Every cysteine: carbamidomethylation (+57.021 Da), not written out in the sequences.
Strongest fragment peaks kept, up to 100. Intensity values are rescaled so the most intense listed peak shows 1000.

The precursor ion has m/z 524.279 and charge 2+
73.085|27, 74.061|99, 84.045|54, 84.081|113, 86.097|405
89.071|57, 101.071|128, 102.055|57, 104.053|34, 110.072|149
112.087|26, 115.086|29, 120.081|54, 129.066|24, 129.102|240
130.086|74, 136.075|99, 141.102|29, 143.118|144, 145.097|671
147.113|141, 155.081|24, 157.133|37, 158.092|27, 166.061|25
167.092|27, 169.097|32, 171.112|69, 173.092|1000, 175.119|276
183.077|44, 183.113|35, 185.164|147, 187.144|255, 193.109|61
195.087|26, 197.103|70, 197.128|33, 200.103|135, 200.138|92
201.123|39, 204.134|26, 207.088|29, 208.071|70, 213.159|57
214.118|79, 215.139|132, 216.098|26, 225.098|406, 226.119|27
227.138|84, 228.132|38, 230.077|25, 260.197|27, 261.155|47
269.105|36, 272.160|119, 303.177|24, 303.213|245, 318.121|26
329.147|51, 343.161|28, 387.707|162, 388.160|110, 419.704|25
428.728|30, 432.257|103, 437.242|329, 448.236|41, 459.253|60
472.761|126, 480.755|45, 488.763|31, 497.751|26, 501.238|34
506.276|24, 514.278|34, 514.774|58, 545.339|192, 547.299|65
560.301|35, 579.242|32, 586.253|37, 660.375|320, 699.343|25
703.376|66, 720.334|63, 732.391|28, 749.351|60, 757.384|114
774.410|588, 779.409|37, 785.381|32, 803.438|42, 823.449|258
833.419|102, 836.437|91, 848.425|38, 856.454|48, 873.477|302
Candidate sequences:
  SHYLVICR (90%)
Chemical formula: C46H74N14O12S
Calculated mass: 1046.5331 Da
Share of listed intensity explained: 23%
Bond coverage: 6 of 7
Protein: Uncharacterized protein (A0A7M7IMZ6)
Protein's organism: Nasonia vitripennis
Residues the ladder does not order: I6-C7
Assigned peaks:
225.098,b2
86.097,imm(L/I)
660.375,y5
175.119,y1
823.449,y6
110.072,imm(H)
388.160,b3
136.075,imm(Y)
197.103,a2
547.299,y4
480.755,y7^2
448.236,y3
501.238,b4
207.088,b2-18
158.092,y1-17
112.087,imm(R-17)
318.121,y2-17
Likely interfering peptide: TILCTPTGGK (2+), giving y1 147.113, y2 204.134, b2 215.139, y3 261.155, y5 459.253, y6 560.301, y7 720.334, y8 833.419

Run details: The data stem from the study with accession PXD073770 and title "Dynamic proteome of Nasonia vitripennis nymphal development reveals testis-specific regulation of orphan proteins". The sample was sourced from Nasonia vitripennis. The digest was prepared with trypsin. Tandem mass spectra were obtained on Q Exactive HF.